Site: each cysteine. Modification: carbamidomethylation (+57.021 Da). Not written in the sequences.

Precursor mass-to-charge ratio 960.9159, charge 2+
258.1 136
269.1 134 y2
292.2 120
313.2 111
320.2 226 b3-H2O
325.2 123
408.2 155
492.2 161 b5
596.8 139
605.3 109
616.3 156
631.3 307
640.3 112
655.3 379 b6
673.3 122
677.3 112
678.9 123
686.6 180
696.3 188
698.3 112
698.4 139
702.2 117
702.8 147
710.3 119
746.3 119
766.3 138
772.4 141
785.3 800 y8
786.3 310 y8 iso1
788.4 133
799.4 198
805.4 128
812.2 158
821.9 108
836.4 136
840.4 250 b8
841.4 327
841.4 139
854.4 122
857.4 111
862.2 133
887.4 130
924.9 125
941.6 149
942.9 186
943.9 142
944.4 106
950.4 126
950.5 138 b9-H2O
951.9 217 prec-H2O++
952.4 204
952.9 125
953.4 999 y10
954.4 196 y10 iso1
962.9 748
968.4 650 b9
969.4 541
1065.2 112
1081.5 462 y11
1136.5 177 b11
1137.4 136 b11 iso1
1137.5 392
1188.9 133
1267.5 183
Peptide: SSYPGYGQQPAPSSTSGSY
Match probability: 90%
Next best: -
Chemical formula: C83H117N21O32 | Calculated mass: 1919.8174 Da | Mass error: -0.1 ppm | Cleavages seen: 6 of 18 | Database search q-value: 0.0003 | Source protein: RNA-binding protein FUS (FUS, P35637) | Taxon: Homo sapiens | Peptide ends: one end was not made by the enzyme | Stretches of unproven order: S1-G5, G7-Q8, P10-A11, P12-G17, S18-Y19

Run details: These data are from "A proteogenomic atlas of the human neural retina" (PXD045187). The sample was prepared from Homo sapiens. Retina homogenised, reduced/alkylated, in-solution digestion with trypsin, chymotrypsin or LysC+AspN; Evosep One C18 (30 samples/day), timsTOF Pro 2, positive mode dda-PASEF. Sample details: material: neural retina; clinical group: healthy (no visual impairment). The digest was prepared with chymotrypsin. Spectra from timsTOF Pro 2. The fragment scans are low resolution (about ±0.5 m/z).